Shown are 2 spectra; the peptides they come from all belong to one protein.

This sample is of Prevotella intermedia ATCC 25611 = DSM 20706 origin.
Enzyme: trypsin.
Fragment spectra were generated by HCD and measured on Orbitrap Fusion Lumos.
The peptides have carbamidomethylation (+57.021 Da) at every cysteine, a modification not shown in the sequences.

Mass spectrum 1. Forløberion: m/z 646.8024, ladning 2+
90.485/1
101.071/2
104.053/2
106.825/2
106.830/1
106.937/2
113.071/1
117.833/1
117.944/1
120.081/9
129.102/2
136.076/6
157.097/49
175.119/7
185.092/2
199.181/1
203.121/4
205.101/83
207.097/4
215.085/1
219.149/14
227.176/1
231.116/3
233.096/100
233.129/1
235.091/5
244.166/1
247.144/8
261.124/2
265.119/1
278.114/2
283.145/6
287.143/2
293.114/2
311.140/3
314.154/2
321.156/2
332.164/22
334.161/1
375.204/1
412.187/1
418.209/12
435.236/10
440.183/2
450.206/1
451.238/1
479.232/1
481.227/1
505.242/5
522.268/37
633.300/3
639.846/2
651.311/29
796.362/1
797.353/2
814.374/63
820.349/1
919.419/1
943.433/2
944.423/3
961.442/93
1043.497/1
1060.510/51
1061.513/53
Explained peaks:
mz,ion
175.119,y1 +R
435.236,y3 +PY
522.268,y4 +S
651.311,y5 +E
814.374,y6 +Y
961.442,y7 +F
481.227,y7++
1060.510,y8 +V
233.096,b2 +TM
332.164,b3 +V
479.232,b4 +F
321.156,y2-NH3
418.209,y3-NH3
505.242,y4-NH3
633.300,y5-H2O
796.362,y6-H2O
797.353,y6-NH3
943.433,y7-H2O
944.423,y7-NH3
215.085,b2-H2O
314.154,b3-H2O
205.101,a2
451.238,a4
157.097,internal SP-CO
185.092,internal SP
203.121,internal MV-CO
219.149,internal VF-CO
231.116,internal MV
233.129,internal PY-CO
247.144,internal VF
261.124,internal PY
265.119,internal YE-CO
283.145,internal FY-CO
293.114,internal YE
311.140,internal FY
440.183,internal FYE
104.053,immonium M
120.081,immonium F
136.076,immonium Y
1061.513,y8 isotope
Candidate peptides: {"TMVFYESPYR": "99%"}

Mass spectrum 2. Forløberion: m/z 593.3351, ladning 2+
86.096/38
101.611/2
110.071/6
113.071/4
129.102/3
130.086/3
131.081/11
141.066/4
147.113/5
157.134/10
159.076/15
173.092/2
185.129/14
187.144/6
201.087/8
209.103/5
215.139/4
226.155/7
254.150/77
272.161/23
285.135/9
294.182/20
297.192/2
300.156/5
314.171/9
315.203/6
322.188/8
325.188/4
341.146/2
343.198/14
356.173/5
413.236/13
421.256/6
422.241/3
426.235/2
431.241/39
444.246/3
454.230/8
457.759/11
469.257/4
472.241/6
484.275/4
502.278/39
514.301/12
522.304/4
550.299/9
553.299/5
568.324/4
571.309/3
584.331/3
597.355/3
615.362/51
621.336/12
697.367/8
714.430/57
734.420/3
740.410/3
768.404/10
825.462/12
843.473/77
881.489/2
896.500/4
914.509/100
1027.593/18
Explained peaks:
mz,ion
147.113,y1 +K
294.182,y2 +F
431.241,y3 +H
502.278,y4 +A
615.362,y5 +L
714.430,y6 +V
843.473,y7 +E
422.241,y7++
914.509,y8 +A
457.759,y8++
1027.593,y9 +L
514.301,y9++
159.076,b2 +GT
272.161,b3 +L
343.198,b4 +A
472.241,b5 +E
571.309,b6 +V
129.102,y1-H2O
130.086,y1-NH3
825.462,y7-H2O
413.236,y7-H2O++
896.500,y8-H2O
141.066,b2-H2O
254.150,b3-H2O
325.188,b4-H2O
454.230,b5-H2O
553.299,b6-H2O
131.081,a2
315.203,a4
444.246,a5
584.331,prec-H2O++
157.134,internal LA-CO
173.092,internal AE-CO
185.129,internal LA
187.144,internal TL-CO
201.087,internal AE
209.103,internal AH
215.139,internal TL
285.135,internal HF
300.156,internal AEV
314.171,internal LAE
322.188,internal LAH
356.173,internal AHF
421.256,internal VLAH
469.257,internal LAHF
86.096,immonium L/I
110.071,immonium H
Candidate peptides: {"GTLAEVLAHFK": "99%"}

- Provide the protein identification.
  Ribosomal RNA small subunit methyltransferase I (rsmI, A0AAD1BHR2).

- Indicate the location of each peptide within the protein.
  TMVFYESPYR (156-165), GTLAEVLAHFK (199-209).

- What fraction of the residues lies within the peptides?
  21/242 residues (9%).